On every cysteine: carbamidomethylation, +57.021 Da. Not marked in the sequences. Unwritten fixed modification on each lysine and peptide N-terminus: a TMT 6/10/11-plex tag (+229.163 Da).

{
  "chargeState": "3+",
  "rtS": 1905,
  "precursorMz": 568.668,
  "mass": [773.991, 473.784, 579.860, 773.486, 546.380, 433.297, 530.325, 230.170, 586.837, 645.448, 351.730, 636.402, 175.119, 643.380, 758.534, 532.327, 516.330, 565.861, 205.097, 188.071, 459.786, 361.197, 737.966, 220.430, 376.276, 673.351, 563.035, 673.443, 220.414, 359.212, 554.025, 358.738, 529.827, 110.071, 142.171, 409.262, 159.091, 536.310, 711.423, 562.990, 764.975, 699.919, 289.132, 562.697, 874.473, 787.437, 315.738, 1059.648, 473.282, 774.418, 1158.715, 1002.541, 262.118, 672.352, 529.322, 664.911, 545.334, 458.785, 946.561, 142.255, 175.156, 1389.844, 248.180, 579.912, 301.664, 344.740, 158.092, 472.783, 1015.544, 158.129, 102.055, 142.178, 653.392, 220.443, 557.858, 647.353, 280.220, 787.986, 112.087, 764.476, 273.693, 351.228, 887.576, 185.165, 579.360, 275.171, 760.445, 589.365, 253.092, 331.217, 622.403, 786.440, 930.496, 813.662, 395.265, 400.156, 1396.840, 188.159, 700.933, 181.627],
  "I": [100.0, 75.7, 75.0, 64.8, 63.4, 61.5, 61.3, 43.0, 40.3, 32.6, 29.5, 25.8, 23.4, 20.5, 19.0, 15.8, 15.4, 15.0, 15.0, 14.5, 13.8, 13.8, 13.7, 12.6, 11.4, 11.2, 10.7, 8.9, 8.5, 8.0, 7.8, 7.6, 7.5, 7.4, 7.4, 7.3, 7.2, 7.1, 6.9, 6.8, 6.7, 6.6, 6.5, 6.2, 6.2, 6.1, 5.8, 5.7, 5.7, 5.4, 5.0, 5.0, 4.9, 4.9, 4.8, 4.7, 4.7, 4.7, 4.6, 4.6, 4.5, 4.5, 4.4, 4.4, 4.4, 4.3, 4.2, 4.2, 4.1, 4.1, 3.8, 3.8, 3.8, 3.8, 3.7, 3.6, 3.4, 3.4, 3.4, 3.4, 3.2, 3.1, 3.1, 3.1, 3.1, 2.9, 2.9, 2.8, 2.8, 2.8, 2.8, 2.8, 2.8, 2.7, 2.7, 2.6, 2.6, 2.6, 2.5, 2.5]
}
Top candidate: KDQNLDIIMR
Reliability: probable
Explained intensity: 18%
Bonds covered: 8 of 9
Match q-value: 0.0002
Residues the ladder does not order: K1-D2
Peaks accounted for: 175.119 (y1) | 532.327 (y4) | 647.353 (y5) | 760.445 (y6) | 874.473 (y7) | 1002.541 (y8) | 351.730 (b2^2+) | 472.783 (b4^2+) | 529.322 (b5^2+) | 586.837 (b6^2+) | 643.380 (b7^2+) | 699.919 (b8^2+) | 158.092 (y1-NH3) | 289.132 (y2-NH3) | 562.990 (precursor-NH3^3+) | 112.087 (immonium R-NH3) | 230.170 (tag ion)
Further peaks fit a co-eluting peptide: EKTELVLGK/3 at m/z 568.70, with 376.276 (y1) | 433.297 (y2) | 546.380 (y3) | 645.448 (y4) | 758.534 (y5) | 887.576 (y6) | 946.561 (b4) | 1059.648 (b5) | 1158.715 (b6)

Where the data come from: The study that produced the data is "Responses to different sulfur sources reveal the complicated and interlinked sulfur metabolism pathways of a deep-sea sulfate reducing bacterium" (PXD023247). Species sampled: Oceanidesulfovibrio marinus. The sample: run type: fraction series; strain: CS1; material: cells. Proteolytic enzyme: trypsin. Instrument used: Q Exactive Plus. Fragmentation used: HCD.